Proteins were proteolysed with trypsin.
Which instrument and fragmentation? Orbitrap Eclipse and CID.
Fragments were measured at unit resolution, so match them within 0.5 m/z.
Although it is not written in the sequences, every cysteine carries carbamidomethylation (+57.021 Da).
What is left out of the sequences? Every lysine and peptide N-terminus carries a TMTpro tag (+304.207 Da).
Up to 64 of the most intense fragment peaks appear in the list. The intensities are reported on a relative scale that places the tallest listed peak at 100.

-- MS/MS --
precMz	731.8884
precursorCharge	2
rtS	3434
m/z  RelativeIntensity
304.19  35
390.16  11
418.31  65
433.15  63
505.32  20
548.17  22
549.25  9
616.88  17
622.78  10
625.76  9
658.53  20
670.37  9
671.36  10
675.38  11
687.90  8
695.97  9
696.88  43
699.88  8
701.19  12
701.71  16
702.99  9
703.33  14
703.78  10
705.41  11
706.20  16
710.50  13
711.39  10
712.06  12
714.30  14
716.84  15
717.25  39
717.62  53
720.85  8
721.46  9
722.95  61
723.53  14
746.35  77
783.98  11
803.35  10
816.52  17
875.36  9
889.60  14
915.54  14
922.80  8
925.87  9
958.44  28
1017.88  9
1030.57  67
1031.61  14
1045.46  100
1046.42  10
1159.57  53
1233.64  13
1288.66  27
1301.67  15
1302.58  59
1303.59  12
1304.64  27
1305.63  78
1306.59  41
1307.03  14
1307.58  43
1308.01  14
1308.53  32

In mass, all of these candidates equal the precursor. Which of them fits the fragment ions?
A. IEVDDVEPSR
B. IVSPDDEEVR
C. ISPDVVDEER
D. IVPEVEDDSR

C, ISPDVVDEER. b and y ions matched in the spectrum: 3 for A, 5 for B, 14 for C and 3 for D.

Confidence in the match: almost certain
What each peak is:
  304.19 y2
  418.31 b1
  433.15 y3
  505.32 b2
  548.17 y4
  549.25 y4 M+1
  722.95 prec-H2O²⁺
  746.35 y6
  816.52 b5
  915.54 b6
  958.44 y8
  1030.57 b7
  1031.61 b7 M+1
  1045.46 y9
  1046.42 y9 M+1
  1159.57 b8
  1288.66 b9